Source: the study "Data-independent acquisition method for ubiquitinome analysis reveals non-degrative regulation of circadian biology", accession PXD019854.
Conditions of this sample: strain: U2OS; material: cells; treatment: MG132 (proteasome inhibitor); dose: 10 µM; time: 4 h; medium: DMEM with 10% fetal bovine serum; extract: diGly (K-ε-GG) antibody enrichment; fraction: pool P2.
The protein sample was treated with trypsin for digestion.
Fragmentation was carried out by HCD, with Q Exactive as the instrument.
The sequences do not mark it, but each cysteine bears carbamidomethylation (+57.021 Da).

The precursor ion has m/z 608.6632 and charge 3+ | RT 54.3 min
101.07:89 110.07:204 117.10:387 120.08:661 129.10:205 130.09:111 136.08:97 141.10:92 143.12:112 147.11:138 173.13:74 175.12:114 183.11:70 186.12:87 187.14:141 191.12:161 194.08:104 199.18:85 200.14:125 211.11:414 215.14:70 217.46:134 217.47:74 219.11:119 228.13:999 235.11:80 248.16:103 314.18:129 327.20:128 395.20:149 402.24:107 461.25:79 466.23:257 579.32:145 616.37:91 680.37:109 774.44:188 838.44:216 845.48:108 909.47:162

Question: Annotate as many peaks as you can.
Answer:
147.11  y1 +K
248.16  y2 +T
395.20  y3 +M[Oxidation]
466.23  y4 +A
579.32  y5 +L
680.37  y6 +T
838.44  y8 +GT
909.47  y9 +A
228.13  b2 +VQ
327.20  b3 +V
129.10  y1-18
130.09  y1-17
402.24  y4-64
616.37  y6-64
774.44  y8-64
845.48  y9-64
211.11  b2-17
200.14  a2
187.14  internal-TL-28
191.12  internal-AF-28
215.14  internal-TL
219.11  internal-AF
314.18  internal-K[GG]A
461.25  internal-K[GG]AF
101.07  imm Q
120.08  imm F

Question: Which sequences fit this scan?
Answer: {"VQVQK[GG]AFAGTTLAM[Oxidation]TK": "high, 99%"}